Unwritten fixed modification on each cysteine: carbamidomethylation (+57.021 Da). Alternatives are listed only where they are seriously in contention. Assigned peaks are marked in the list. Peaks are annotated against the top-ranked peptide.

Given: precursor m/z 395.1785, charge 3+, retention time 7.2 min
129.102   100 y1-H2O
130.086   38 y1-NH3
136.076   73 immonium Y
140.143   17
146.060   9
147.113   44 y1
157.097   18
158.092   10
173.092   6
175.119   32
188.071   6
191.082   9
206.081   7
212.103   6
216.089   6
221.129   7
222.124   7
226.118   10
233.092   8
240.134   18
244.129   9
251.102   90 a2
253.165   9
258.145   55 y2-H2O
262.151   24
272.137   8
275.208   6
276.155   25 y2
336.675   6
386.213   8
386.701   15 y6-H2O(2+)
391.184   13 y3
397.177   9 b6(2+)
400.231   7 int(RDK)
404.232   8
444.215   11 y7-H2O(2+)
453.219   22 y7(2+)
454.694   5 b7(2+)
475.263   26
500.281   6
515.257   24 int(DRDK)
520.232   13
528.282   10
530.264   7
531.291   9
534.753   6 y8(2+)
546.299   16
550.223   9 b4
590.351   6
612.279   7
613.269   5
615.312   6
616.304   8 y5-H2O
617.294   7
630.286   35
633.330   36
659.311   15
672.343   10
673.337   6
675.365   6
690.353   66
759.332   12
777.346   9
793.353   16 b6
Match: DYDRDKDEK (0.99)
Calculated monoisotopic mass: 1182.5153 Da | Matched intensity: 50% | Bond coverage: 6 of 8 | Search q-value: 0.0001 | Taxon: Mus musculus
Further peaks fit a co-eluting peptide: VGSAAQTR, 2+, precursor 395.21. Ions: 157.097 = b2, 175.119 = y1, 244.129 = b3, 475.263 = y4, 546.299 = y5, 615.312 = b7, 633.330 = y6, 690.353 = y7

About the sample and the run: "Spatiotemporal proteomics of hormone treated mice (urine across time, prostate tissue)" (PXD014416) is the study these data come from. Sample: Mus musculus. Conditions of this sample: material: prostate; treatment: untreated; time: 8 weeks. Protein digestion was performed with trypsin. The spectra come from Q Exactive, and fragmentation was by HCD.